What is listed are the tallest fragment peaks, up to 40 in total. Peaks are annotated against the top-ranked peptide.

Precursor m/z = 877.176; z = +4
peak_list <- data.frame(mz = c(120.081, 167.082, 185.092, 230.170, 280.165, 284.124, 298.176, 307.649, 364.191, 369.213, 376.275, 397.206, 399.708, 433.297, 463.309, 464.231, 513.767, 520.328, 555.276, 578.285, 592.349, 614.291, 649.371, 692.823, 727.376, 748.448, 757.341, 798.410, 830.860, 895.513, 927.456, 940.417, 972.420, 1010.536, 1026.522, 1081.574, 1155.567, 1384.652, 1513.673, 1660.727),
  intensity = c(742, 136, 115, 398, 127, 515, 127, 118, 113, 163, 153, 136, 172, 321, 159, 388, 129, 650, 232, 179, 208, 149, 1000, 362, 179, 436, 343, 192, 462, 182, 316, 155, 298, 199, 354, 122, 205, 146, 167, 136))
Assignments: [(376.275, "y1"), (463.309, "y2"), (649.371, "y3"), (748.448, "y4"), (895.513, "y5"), (1010.536, "y6"), (1081.574, "y7"), (614.291, "b3"), (307.649, "b3++"), (727.376, "b4"), (364.191, "b4++"), (798.410, "b5"), (399.708, "b5++"), (927.456, "b6"), (464.231, "b6++"), (1026.522, "b7"), (513.767, "b7++"), (1155.567, "b8"), (578.285, "b8++"), (692.823, "b10++"), (1513.673, "b11"), (757.341, "b11++"), (1660.727, "b12"), (830.860, "b12++"), (972.420, "b15++"), (167.082, "internal PS-H2O"), (185.092, "internal PS"), (280.165, "internal LPS-H2O"), (284.124, "internal PAD"), (298.176, "internal LPS"), (369.213, "internal PSLA"), (397.206, "internal PADL"), (555.276, "internal PSLAAD"), (120.081, "imm(F)"), (230.170, "whole tag")]
Candidates, best first:
* (tmt)-SHC(cam)IAEVENDEM(ox)PADLPSLAADFVE(cam)SK(tmt)	0.70
Measured neutral mass: 3504.675 Da

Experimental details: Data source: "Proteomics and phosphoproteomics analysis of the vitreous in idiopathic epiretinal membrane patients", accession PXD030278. Material from Homo sapiens was analysed. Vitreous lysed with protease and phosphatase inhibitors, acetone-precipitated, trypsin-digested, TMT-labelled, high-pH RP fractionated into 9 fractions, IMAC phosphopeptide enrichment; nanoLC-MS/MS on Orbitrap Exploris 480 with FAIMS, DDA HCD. Sample details: material: vitreous humor. For digestion, trypsin was used. How were the spectra acquired? On Orbitrap Exploris 480, using HCD.